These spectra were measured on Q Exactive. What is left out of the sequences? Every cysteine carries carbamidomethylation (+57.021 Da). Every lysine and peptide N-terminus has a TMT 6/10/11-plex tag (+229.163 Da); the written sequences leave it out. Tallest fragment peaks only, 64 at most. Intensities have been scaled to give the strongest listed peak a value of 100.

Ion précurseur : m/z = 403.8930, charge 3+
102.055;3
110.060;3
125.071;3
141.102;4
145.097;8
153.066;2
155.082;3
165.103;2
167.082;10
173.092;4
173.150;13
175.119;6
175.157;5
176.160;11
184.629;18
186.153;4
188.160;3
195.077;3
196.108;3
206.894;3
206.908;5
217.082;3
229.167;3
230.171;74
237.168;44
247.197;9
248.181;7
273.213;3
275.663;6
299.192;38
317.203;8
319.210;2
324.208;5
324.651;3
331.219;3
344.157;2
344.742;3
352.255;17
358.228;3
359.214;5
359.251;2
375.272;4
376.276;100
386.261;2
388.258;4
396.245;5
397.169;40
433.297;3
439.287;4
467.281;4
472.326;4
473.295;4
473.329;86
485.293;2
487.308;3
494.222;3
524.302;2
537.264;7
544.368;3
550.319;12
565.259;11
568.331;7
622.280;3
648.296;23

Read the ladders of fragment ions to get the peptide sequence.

The precursor's neutral mass is 1208.657 Da, given m/z 403.8930 and charge 3+.

The y-ion series, read from the C-terminus, with a start of 19.018 (water plus a proton):
y1 376.276: +357.258 = K(+229.16)
y2 473.329: +97.053 = P
y3 544.368: +71.039 = A
Gap between the last y ion and the whole peptide (MH+): 665.30 = a stretch that the mass alone does not identify

b series, N-terminal end first, starting from the mass of a proton (1.007):
b1 397.169: +396.162 = S(+79.97) with the terminal +229.16
b2 494.222: +97.053 = P
b3 565.259: +71.037 = A

Joining the ladders at b 565.259 and y 544.368: 101.04 = T

Match = S[+79.9663]PATAPK, mass (calc.) = 1208.657 Da.

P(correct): 0.99
Ion assignments:
145.097,int. AT-CO
155.082,int. AT-H2O
173.092,int. AT
230.171,cleaved tag
237.168,y2++
359.251,y1-NH3
376.276,y1
396.245,b2-H3PO4
397.169,b1
467.281,b3-H3PO4
473.329,y2
494.222,b2
537.264,a3
544.368,y3
565.259,b3
568.331,b4-H3PO4
648.296,b4-H2O